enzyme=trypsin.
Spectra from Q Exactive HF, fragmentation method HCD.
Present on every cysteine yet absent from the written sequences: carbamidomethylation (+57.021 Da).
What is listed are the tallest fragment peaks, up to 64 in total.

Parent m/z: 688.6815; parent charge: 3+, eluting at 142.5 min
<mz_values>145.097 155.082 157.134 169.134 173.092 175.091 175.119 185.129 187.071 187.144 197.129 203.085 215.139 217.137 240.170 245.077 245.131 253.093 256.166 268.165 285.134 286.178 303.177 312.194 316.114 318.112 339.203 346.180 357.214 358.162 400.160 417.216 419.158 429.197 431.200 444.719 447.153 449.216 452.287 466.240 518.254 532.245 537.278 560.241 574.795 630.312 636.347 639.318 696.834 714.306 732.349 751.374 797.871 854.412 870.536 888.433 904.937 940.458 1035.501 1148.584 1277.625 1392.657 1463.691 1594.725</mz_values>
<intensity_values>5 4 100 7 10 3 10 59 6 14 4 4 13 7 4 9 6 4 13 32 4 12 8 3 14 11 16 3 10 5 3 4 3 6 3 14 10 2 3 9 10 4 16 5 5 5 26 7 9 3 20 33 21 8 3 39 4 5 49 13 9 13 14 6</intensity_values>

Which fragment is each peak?
y1 at 175.119; y3 at 303.177; y4 at 466.240; y5 at 537.278; y6 at 636.347; y7 at 751.374; y8 at 888.433; y8²⁺ at 444.719; y9 at 1035.501; y9²⁺ at 518.254; y10 at 1148.584; y10²⁺ at 574.795; y11 at 1277.625; y11²⁺ at 639.318; y12 at 1392.657; y12²⁺ at 696.834; y13 at 1463.691; y13²⁺ at 732.349; y14 at 1594.725; y14²⁺ at 797.871; y15²⁺ at 854.412; y16²⁺ at 904.937; y17²⁺ at 940.458; b2 at 185.129; b3 at 256.166; b4 at 357.214; y4-NH3 at 449.216; y11-H2O²⁺ at 630.312; b4-H2O at 339.203; b5-H2O at 452.287; a2 at 157.134; internal AT-CO at 145.097; internal AT-H2O at 155.082; internal AT at 173.092; internal MA-CO at 175.091; internal AD at 187.071; internal TL-CO at 187.144; internal TL-H2O at 197.129; internal MA at 203.085; internal TL at 215.139; internal LM-CO at 217.137; internal DE at 245.077; internal LM at 245.131; internal HD at 253.093; internal IAT-H2O at 268.165; internal FH at 285.134; internal IAT at 286.178; internal ADE at 316.114; internal MAD at 318.112; internal TLM at 346.180; internal DEI at 358.162; internal FHD at 400.160; internal ATLM at 417.216; internal ADEI at 429.197; internal MADE at 447.153

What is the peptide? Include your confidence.
1. AIATLMADEIFHDVAYGAR, 99%

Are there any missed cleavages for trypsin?
No, none.

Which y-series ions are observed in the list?
y1, y3, y4, y5, y6, y7, y8, y9, y10, y11, y12, y13, y14, y15, y16 and y17.

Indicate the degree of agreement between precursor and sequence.
Error +3.9 ppm vs. calculated m/z 688.6788.

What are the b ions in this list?
b2, b3 and b4.